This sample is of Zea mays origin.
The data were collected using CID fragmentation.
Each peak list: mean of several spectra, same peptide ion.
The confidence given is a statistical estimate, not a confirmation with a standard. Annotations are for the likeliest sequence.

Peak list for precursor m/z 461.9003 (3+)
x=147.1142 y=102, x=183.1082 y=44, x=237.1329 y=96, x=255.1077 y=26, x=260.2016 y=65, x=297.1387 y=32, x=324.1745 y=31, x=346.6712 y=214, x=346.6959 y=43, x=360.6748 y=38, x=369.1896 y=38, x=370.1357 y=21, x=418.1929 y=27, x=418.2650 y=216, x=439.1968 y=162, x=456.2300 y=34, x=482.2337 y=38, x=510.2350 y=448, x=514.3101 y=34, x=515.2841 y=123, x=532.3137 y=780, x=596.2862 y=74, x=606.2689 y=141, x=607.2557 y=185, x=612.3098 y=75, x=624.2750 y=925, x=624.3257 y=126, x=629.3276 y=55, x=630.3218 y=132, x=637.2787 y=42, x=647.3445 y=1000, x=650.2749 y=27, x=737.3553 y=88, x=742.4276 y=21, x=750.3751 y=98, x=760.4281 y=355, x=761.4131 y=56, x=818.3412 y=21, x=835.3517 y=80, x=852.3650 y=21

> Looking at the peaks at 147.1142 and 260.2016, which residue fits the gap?
Observed difference: 113.0874. Matching residue: leucine or isoleucine (L/I). Residue mass: 113.0841.

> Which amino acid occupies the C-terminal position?
Lysine, i.e. K.

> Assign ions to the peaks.
- y1+, 147.1142
- y2+, 260.2016
- y4+, 418.2650
- y5+, 532.3137
- y6+, 647.3445
- y7+, 760.4281
- b2+, 237.1329
- b3+, 324.1745
- b4+, 439.1968
- b5+, 510.2350
- b6+, 624.2750
- b7+, 737.3553
- b7++, 369.1896
- b8+, 852.3650
- y5-H2O+, 514.3101
- y5-NH3+, 515.2841
- y6-H2O+, 629.3276
- y6-NH3+, 630.3218
- y7-H2O+, 742.4276
- b6-H2O+, 606.2689
- b6-NH3+, 607.2557
- b7-NH3++, 360.6748
- b8-NH3+, 835.3517
- b8-NH3++, 418.1929
- a5+, 482.2337
- a6+, 596.2862
- parent-NH3+++, 456.2300

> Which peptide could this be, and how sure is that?
VHSDANLDNGTIK
Conf.: 0.99

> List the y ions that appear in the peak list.
y1, y2, y4, y5, y6 and y7.

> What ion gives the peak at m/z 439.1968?
Identity of m/z 439.1968: b4+ - the first 4 residues (VHSD), charge 1+.

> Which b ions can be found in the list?
b2, b3, b4, b5, b6, b7 and b8.

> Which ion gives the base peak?
Peak m/z 647.3445 -> y6+: the last 6 residues (DNGTIK), charge 1+.